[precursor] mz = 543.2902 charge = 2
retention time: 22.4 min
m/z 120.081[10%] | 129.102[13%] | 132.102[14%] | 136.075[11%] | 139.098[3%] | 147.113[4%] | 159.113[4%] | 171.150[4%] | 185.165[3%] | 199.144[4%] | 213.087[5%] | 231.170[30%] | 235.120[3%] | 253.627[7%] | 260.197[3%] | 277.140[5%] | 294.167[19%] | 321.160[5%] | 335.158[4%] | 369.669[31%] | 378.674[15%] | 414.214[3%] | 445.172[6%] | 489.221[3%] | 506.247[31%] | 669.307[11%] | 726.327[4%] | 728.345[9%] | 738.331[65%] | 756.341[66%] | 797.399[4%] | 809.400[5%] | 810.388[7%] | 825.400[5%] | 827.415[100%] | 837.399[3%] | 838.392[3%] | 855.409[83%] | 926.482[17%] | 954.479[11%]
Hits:
  RHPDYSVVL (secure, 99%)
Mods: none | Formula: C49H76N14O14 | Monoisotopic mass: 1084.5665 Da | Explained intensity: 87% | Backbone bonds with an ion: 6 of 8 | Source protein: Albumin (ALB, P02768) | Organism: Homo sapiens | Measured neutral mass: 1084.566 Da | Peptide ends: one end was not made by the enzyme | Stretches of unproven order: R1-H2, P3-D4
Peak identities:
m/z 132.102: y1
m/z 231.170: y2
m/z 294.167: b2
m/z 506.247: b4
m/z 253.627: b4^2+
m/z 669.307: b5
m/z 335.158: b5^2+
m/z 756.341: b6
m/z 378.674: b6^2+
m/z 855.409: b7
m/z 954.479: b8
m/z 277.140: b2-17
m/z 489.221: b4-17
m/z 738.331: b6-18
m/z 369.669: b6-18^2+
m/z 837.399: b7-18
m/z 728.345: a6
m/z 827.415: a7
m/z 926.482: a8
m/z 171.150: VV-28 internal
m/z 199.144: VV internal
m/z 213.087: PD internal
m/z 235.120: HP internal
m/z 136.075: imm. Y

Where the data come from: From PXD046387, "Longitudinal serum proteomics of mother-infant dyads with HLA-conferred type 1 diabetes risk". The sample was taken from Homo sapiens. Sample details: material: serum; clinical group: HLA-conferred type 1 diabetes risk. Proteins were digested with trypsin. Acquired on Q Exactive HF with HCD.